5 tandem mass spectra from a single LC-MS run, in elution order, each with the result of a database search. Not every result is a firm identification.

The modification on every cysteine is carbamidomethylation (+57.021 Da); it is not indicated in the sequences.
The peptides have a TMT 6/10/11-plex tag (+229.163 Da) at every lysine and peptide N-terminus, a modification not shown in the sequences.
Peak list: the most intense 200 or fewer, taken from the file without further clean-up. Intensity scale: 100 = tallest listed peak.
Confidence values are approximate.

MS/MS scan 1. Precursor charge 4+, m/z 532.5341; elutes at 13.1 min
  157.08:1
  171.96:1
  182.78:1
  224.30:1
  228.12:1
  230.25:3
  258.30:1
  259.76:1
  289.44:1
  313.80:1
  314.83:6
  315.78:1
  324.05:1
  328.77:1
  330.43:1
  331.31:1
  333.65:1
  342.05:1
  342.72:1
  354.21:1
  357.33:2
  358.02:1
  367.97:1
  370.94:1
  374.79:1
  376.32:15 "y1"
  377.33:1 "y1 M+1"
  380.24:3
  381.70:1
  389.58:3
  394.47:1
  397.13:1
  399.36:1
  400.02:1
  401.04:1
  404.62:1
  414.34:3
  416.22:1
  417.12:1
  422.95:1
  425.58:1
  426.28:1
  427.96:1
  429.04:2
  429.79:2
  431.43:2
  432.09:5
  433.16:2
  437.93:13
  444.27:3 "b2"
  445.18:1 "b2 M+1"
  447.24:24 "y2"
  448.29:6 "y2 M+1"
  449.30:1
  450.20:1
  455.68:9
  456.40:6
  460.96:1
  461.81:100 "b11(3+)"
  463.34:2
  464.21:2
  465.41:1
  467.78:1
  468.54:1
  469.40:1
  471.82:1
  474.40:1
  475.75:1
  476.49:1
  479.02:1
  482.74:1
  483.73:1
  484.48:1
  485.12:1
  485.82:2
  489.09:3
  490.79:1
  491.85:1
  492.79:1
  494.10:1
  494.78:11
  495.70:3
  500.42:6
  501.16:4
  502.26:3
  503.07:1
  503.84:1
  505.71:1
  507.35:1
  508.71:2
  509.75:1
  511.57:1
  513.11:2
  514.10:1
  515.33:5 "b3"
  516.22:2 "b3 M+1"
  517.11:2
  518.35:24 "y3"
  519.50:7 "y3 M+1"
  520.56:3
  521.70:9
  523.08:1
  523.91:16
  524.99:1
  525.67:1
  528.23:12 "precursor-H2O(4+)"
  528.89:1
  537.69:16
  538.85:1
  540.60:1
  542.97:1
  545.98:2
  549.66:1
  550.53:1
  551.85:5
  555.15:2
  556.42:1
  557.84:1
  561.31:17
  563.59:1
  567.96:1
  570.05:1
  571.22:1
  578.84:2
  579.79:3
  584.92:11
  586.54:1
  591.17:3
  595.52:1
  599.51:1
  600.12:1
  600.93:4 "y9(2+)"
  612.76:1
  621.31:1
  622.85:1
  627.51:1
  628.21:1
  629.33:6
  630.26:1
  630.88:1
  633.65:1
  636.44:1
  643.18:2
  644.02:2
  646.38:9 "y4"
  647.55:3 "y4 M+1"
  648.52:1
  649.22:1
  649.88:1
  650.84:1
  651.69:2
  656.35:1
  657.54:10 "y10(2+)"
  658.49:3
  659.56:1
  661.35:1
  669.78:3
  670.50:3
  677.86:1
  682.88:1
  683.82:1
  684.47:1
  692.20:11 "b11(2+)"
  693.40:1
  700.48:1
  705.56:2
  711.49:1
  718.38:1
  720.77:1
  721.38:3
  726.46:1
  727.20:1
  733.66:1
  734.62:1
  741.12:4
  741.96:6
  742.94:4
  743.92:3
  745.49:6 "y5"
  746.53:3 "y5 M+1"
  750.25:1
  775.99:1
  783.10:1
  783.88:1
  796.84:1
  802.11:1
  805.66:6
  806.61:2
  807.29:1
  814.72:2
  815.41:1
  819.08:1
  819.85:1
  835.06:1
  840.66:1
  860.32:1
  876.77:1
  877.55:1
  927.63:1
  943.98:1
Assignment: TIAQGNLSNTDVQAAK and a calcium ion in place of two protons (+37.947 Da), position not fixed by the fragments, probability 90%

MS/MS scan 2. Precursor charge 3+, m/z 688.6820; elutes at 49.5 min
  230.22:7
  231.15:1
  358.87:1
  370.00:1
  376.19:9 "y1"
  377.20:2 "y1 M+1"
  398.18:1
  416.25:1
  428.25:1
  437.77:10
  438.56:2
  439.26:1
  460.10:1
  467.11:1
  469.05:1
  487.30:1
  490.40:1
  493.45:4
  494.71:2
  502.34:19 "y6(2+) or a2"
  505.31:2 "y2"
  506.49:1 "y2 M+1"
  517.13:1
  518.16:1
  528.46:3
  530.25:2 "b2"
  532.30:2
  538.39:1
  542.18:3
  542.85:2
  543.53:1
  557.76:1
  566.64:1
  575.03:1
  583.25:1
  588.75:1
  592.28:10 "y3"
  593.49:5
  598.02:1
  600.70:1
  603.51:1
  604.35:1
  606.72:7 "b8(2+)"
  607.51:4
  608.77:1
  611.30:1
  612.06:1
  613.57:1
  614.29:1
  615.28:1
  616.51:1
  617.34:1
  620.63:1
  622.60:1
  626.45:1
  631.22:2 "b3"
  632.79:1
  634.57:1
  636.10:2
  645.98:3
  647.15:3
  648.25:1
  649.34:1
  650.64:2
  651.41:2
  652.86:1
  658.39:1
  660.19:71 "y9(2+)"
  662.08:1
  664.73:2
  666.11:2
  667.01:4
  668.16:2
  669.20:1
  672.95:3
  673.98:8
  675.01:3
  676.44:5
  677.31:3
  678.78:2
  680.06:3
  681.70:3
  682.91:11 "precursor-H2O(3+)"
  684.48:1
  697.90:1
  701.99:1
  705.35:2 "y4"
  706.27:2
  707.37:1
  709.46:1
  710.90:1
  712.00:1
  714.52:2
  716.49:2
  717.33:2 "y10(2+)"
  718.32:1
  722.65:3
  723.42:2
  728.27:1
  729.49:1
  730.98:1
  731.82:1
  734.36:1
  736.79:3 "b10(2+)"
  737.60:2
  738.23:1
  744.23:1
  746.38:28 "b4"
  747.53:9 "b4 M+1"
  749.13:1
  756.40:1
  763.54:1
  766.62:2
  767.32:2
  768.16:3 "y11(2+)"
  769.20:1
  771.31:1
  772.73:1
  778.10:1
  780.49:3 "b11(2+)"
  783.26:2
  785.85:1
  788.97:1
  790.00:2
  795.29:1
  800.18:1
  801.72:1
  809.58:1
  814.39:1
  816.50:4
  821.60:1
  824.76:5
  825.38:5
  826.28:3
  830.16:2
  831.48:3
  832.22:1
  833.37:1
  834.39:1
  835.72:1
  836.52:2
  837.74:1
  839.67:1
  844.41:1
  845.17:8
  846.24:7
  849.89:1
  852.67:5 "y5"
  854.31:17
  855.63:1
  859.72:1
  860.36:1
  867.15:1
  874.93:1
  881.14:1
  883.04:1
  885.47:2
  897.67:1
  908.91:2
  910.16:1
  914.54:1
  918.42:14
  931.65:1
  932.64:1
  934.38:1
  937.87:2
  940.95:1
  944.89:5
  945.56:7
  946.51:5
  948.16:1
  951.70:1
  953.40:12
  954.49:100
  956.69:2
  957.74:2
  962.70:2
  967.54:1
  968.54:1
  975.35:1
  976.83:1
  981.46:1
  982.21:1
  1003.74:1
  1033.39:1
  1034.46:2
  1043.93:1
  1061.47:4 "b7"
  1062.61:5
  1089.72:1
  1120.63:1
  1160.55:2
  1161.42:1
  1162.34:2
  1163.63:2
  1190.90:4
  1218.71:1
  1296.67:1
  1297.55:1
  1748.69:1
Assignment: WNTDSVEEFLSEK with a sodium ion in place of a proton (+21.982 Da); the site is not settled, probability 90%

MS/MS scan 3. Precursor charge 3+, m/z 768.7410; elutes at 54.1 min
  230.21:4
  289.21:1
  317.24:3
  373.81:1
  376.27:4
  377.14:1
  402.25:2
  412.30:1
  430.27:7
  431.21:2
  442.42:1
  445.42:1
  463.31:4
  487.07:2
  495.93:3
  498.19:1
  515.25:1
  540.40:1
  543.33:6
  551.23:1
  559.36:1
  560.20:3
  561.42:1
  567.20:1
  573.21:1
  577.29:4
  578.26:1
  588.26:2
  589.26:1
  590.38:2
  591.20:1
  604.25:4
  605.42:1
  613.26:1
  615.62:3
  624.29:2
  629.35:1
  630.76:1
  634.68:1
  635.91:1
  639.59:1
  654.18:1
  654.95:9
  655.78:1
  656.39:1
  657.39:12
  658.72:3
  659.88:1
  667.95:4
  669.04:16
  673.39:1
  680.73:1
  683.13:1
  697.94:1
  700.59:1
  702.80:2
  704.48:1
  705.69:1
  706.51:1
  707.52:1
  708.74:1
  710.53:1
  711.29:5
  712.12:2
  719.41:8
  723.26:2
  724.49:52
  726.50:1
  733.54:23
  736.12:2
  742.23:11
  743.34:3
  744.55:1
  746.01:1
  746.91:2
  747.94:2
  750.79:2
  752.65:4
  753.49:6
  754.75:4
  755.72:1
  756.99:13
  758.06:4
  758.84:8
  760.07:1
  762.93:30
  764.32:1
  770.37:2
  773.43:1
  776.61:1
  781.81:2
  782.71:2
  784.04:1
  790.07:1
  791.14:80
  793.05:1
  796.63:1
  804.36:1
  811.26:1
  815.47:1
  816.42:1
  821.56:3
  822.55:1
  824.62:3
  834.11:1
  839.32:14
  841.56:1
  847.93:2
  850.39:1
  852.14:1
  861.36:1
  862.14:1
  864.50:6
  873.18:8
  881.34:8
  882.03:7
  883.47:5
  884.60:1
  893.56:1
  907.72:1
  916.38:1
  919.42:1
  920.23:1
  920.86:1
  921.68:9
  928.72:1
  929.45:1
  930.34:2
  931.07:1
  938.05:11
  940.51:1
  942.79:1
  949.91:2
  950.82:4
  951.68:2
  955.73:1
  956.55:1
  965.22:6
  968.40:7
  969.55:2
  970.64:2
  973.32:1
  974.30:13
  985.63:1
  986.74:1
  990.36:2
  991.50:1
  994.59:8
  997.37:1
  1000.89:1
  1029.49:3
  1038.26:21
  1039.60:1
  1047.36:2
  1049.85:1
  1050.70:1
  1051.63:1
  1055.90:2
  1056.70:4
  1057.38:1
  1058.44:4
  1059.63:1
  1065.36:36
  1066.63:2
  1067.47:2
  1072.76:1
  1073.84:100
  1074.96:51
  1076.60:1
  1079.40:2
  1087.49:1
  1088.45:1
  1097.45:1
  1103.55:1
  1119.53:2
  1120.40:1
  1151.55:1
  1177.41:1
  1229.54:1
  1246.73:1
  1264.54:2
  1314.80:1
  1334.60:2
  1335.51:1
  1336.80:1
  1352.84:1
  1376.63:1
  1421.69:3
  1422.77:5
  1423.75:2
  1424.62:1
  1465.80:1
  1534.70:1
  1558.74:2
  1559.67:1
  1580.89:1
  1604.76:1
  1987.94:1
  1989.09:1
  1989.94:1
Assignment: no peptide assigned

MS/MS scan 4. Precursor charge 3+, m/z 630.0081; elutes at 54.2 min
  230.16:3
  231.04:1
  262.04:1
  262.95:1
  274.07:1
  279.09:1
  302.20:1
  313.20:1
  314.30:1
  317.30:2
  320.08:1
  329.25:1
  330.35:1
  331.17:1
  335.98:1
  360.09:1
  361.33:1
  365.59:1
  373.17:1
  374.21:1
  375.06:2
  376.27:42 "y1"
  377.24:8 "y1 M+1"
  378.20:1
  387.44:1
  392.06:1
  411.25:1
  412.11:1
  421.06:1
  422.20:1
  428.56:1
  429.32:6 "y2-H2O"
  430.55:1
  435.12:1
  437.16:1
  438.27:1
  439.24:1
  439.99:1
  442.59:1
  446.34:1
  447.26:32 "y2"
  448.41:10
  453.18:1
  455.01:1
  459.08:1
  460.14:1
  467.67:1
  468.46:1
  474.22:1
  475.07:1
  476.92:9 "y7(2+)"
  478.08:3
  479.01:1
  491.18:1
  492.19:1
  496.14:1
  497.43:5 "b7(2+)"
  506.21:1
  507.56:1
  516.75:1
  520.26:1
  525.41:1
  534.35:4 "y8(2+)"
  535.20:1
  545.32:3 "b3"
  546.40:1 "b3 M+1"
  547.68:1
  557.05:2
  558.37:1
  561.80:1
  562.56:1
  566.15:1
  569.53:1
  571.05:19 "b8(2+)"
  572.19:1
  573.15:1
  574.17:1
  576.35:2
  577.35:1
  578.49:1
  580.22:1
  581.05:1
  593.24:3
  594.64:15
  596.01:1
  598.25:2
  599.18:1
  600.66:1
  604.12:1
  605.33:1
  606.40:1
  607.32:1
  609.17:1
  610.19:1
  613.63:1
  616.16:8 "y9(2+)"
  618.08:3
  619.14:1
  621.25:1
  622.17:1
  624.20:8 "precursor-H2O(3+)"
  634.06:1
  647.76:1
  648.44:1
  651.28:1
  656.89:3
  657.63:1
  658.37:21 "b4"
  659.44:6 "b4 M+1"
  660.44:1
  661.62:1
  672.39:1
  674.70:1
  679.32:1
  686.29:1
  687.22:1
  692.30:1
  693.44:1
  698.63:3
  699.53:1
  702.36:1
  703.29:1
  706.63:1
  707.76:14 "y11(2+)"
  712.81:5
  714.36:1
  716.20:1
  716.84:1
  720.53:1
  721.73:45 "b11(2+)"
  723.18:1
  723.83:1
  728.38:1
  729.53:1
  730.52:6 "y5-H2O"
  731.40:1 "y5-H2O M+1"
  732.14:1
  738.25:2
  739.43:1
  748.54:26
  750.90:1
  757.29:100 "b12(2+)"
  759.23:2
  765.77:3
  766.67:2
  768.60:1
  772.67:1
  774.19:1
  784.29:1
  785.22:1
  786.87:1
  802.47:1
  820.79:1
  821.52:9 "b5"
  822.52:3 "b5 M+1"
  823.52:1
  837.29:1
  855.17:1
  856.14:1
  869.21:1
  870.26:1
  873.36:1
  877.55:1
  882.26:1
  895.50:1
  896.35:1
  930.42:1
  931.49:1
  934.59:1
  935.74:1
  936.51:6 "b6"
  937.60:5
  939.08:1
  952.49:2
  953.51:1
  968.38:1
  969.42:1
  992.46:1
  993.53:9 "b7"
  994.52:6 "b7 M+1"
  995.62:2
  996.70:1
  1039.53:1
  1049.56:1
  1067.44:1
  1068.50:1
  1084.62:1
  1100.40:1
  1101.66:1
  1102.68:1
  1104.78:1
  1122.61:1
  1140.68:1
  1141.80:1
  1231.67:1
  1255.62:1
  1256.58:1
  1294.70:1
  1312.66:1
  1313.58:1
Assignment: MLAIYDGFD(-h2o)GFAK, probability 80%; else anything else, probability 20%

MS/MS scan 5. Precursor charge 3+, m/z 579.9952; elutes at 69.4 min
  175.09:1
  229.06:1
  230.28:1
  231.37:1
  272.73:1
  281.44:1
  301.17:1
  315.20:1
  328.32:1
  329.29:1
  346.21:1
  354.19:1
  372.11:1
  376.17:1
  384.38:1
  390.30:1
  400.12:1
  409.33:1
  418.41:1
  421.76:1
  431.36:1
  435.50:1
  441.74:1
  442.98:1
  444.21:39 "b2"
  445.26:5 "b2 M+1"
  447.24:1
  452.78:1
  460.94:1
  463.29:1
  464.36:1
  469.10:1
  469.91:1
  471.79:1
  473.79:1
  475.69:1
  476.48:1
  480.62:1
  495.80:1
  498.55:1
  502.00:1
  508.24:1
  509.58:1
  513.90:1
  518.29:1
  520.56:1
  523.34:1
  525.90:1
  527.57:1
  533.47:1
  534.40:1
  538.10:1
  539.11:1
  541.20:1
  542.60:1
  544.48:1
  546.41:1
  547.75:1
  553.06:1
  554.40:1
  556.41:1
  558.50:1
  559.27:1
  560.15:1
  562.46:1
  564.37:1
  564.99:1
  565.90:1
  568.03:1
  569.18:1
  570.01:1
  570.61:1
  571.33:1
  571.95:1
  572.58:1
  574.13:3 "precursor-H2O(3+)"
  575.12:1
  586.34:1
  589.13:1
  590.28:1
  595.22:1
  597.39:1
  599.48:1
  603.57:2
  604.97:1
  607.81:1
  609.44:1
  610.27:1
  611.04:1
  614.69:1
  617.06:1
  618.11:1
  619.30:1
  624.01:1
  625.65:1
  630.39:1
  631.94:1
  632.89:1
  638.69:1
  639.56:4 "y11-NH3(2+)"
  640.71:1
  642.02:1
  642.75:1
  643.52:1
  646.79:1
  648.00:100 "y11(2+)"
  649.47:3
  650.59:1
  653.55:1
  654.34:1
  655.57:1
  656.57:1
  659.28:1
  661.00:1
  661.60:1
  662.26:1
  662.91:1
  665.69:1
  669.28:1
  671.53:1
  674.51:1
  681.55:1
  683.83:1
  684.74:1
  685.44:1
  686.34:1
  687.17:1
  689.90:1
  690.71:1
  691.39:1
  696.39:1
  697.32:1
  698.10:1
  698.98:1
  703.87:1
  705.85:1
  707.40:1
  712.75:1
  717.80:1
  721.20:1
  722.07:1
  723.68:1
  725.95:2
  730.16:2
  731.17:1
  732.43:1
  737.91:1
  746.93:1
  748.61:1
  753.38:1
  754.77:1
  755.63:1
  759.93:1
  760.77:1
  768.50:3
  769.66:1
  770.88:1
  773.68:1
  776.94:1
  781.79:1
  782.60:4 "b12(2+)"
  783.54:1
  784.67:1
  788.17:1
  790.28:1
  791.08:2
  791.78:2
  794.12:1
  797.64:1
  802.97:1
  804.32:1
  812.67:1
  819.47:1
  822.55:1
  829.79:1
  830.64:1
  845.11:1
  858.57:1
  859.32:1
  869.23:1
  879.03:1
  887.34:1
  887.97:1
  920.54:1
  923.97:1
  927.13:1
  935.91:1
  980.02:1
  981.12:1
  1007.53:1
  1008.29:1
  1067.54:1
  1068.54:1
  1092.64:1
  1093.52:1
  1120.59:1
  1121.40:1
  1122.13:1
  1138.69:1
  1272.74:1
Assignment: VDPLFTELLNGIR with a sodium ion in place of a proton (+21.982 Da); the site is not settled, probability 40%; else anything else, probability 60%

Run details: Derived from Homo sapiens. The study evaluates how the choice of heating temperatures affects the sensitivity of the proteome integral solubility alteration (PISA) thermal shift assay. Human cell line lysate was treated with a ligand (here 10 mM NAD) or control, heated at selected temperatures (52 and 54 °C), and the soluble fractions were compared by TMT-based quantitative proteomics. The protein sample was treated with trypsin for digestion. Tandem mass spectra were obtained on Orbitrap Fusion by means of CID fragmentation. Low-resolution MS/MS; allow 0.5 m/z on fragment masses.